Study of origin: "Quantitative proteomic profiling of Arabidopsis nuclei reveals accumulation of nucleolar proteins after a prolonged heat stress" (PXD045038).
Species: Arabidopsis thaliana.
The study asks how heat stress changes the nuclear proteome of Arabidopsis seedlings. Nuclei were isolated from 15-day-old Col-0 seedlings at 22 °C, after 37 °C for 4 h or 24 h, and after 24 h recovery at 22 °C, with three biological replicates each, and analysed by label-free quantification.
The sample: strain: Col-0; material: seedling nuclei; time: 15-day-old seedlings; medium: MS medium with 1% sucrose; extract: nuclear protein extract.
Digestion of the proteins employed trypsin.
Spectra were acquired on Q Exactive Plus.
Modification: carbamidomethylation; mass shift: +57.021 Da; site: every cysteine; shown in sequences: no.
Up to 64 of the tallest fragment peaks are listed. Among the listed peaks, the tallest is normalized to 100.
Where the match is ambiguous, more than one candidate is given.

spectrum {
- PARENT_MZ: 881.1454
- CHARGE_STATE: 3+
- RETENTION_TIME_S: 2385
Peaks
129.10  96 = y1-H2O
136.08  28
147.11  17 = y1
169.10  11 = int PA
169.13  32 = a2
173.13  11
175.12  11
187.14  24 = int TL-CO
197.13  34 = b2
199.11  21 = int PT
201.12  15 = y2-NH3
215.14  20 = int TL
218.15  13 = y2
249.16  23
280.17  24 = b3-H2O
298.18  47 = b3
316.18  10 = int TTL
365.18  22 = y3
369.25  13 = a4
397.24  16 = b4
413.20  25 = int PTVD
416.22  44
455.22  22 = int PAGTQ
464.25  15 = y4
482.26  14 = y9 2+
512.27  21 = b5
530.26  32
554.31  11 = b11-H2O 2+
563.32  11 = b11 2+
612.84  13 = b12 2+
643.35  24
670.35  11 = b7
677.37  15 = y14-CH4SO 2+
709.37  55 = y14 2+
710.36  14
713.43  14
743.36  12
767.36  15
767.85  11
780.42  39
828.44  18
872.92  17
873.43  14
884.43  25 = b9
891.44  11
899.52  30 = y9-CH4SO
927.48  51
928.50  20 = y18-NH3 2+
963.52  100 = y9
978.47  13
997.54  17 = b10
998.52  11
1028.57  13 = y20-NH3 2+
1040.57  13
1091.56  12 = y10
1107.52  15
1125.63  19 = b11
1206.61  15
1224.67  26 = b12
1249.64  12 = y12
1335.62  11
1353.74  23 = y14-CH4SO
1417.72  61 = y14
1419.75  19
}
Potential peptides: {"VPTVDGTVDLKVPAGTQPSTTLVM[Oxidation]AK": 0.98}
Mods: oxidation on M24
Chemical formula: C115H197N29O39S
Mass error: +3.8 ppm
Intensity explained: 67%
Bond coverage: 16 of 25
Residues the ladder does not order: V1-P2, G6-T7, V8-D9, P13-A14, G15-T16, P18-L22